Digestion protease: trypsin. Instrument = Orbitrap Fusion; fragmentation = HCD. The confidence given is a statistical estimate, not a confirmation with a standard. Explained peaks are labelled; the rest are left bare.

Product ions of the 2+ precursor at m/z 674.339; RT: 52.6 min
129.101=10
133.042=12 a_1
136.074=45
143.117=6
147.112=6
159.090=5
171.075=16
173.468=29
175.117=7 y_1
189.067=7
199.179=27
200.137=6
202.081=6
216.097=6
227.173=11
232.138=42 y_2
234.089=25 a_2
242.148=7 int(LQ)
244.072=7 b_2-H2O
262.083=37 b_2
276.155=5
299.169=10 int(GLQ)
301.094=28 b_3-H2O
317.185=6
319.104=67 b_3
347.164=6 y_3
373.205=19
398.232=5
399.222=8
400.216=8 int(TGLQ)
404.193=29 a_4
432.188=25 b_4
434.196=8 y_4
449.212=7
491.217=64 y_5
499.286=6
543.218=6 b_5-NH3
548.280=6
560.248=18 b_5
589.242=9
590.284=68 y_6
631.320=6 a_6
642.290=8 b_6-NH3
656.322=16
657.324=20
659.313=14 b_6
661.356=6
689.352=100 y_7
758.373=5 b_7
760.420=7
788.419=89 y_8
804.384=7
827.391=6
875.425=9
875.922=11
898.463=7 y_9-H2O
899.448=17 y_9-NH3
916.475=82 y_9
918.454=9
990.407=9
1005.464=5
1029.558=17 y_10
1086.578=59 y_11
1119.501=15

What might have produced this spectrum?
C[+57.0215]TGLQVVVGSDGR, 99%

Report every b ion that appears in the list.
b2, b3, b4, b5, b6 and b7.